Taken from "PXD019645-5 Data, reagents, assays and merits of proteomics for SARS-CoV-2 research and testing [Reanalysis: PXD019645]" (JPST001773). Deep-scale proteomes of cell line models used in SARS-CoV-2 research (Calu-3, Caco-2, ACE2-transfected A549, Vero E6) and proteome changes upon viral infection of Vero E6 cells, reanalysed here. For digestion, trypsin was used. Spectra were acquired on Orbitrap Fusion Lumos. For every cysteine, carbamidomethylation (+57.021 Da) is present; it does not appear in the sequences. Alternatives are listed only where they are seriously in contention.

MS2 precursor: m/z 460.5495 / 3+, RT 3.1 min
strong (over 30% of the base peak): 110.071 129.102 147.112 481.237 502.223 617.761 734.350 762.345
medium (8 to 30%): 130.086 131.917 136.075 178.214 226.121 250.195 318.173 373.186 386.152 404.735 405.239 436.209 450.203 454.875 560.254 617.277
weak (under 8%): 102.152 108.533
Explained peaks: H immonium = 110.071 | b6+ = 762.345 | b4+ = 502.223 | y1-H2O+ = 129.102 | a6+ = 734.350 | y4+ = 481.237 | y1+ = 147.112 | Y immonium = 136.075 | b7++ = 450.203 | y1-NH3+ = 130.086 | b10++ = 617.277 | b3+ = 373.186 | y3+ = 318.173 | b9++ = 560.254 | prec-NH3+++ = 454.875
Rank 1: SREEPYHYGNK 0.99
PTMs: none; Error: +0.1 ppm; Matched intensity: 78%; Measured neutral mass: 1378.627 Da; Stretches of unproven order: S1-E3, P5-Y6